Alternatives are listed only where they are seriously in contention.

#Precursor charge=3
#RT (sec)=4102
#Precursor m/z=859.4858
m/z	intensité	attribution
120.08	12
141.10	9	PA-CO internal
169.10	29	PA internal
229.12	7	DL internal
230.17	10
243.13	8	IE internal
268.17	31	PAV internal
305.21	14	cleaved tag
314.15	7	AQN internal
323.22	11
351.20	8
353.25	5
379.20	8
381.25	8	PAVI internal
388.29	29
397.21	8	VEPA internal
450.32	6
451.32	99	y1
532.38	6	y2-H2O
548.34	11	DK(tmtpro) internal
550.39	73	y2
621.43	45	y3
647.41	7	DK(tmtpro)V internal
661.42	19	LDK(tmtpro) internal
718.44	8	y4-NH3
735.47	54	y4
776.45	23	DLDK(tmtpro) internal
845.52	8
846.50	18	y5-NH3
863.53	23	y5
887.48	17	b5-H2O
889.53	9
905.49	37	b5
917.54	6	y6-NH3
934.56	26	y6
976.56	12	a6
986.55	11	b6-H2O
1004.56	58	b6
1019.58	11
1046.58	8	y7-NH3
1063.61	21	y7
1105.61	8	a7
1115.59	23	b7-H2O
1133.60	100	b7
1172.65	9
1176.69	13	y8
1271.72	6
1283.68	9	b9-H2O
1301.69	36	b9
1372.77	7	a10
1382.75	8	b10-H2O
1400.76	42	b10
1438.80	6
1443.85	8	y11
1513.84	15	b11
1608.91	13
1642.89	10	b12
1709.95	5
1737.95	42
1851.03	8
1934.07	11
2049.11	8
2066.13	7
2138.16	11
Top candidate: EDLDK(tmtpro)VEPAVIEAQNAVK(tmtpro)
Est. probability: 98%
PTMs: a TMTpro tag on K5 and a TMTpro tag on K18 | Elemental formula: C101[13C]14H192N24[15N]4O37 | Calculated mass: 2575.4354 Da | Mass error: +0.1 ppm | Share of listed intensity explained: 80% | Cleavages seen: 12 of 17 | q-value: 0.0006 | Neutral mass: 2575.436 Da

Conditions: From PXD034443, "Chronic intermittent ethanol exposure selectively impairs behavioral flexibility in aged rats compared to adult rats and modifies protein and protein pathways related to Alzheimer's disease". The sample was taken from Rattus norvegicus. The proteins underwent trypsin digestion. Run on Q Exactive HF.